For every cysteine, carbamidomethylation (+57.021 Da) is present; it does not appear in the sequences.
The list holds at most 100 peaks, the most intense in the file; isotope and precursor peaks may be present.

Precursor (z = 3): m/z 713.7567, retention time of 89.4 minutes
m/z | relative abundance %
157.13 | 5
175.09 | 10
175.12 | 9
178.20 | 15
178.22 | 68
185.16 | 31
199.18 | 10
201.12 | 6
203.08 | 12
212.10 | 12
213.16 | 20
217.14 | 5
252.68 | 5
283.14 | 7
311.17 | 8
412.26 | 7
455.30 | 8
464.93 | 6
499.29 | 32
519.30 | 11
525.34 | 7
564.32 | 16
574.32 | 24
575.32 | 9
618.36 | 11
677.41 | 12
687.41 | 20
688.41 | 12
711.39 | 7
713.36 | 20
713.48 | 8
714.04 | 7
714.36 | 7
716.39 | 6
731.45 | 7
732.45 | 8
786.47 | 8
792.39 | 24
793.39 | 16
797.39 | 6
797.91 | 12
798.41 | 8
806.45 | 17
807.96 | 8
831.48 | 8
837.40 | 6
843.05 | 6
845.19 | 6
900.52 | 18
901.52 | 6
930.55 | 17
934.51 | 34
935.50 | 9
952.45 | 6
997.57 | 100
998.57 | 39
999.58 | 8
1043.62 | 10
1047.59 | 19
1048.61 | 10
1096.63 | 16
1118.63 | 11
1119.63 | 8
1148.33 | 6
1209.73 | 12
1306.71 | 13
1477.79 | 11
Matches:
- LVAQLYK[GG]IVPNVLLEQGK | 99%
Molecular formula: C99H167N25O27
Precursor error: +0.9 ppm
Matched intensity: 48%
From protein: Citrate synthase, mitochondrial (CS, O75390)
Residues: 376-393
Neutral mass: 2138.248 Da
Labelled peaks: 185.16 [a2], 212.10 [PN internal], 213.16 [b2], 311.17 [VPN internal], 412.26 [b4], 455.30 [K[GG]IV internal], 499.29 [y9²⁺], 525.34 [b5], 574.32 [y5], 575.32 [y5+i], 618.36 [YK[GG]IV internal], 677.41 [b11²⁺], 687.41 [y6], 688.41 [y6+i], 786.47 [y7], 807.96 [y13²⁺], 900.52 [y8], 901.52 [y8+i], 930.55 [b7], 997.57 [y9], 998.57 [y9+i], 999.58 [y9+2i], 1043.62 [b8], 1096.63 [y10], 1209.73 [y11]

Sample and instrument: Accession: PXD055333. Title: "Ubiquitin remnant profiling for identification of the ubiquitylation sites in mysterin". organism=Homo sapiens. Proteins were cut into peptides with trypsin. Instrument: Orbitrap Fusion Lumos; fragmentation: HCD.